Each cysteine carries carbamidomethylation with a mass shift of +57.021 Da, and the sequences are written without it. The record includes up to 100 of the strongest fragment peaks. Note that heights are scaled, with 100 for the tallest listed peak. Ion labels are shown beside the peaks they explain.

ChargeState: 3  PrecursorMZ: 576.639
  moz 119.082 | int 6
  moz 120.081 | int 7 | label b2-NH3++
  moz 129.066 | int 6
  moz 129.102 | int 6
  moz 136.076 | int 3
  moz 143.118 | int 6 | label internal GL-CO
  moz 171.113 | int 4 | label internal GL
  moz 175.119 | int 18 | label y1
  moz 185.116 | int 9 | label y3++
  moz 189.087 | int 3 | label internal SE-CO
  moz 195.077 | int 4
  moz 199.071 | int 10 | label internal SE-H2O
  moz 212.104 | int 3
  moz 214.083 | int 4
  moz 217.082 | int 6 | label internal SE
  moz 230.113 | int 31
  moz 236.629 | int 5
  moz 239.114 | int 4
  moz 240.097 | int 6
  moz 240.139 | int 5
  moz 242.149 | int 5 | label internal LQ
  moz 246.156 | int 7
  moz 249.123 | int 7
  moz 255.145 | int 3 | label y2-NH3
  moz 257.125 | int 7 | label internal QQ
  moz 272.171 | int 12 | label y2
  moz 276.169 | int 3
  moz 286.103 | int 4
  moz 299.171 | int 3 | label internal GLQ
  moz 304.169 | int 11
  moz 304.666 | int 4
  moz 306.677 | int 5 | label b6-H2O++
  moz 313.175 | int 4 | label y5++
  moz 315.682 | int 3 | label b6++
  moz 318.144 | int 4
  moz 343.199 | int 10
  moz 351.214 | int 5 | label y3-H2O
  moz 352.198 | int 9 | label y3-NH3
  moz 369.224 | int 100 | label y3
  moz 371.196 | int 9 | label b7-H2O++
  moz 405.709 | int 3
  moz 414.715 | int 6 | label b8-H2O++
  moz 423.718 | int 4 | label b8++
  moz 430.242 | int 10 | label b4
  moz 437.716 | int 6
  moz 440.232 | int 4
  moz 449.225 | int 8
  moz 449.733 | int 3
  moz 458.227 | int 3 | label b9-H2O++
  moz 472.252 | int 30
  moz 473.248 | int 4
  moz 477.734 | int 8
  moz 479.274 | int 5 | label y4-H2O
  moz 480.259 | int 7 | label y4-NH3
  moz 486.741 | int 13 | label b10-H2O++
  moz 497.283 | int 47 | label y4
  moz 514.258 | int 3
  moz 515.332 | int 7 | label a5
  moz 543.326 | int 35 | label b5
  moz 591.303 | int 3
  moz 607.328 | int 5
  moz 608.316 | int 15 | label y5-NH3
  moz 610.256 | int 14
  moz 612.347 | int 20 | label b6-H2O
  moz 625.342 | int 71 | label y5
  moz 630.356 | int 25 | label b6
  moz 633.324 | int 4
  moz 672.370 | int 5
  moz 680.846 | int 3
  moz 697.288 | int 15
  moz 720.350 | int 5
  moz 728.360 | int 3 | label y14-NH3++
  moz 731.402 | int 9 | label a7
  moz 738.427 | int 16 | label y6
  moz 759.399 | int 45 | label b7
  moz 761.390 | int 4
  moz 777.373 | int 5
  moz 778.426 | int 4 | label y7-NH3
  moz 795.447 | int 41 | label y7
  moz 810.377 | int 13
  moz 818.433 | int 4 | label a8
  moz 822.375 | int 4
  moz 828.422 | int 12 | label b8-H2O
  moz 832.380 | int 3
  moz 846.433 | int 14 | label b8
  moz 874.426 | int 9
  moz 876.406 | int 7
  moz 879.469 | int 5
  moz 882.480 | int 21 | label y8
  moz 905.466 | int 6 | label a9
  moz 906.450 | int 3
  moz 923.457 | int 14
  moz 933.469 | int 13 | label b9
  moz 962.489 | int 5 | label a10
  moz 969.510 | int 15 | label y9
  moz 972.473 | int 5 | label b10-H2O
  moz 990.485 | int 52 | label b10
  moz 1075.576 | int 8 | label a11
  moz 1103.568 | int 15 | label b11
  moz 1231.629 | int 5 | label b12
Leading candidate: RVSSLSESSGLQQPPR - 99%
Theoretical neutral mass: 1726.8962 Da; Matched intensity: 71%; Bonds covered: 12 of 15

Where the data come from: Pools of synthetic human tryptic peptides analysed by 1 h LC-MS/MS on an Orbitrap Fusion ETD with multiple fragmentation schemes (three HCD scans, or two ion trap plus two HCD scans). Conditions of this sample: run type: standard. Acquired with HCD fragmentation. Sample: chemically synthesised peptides.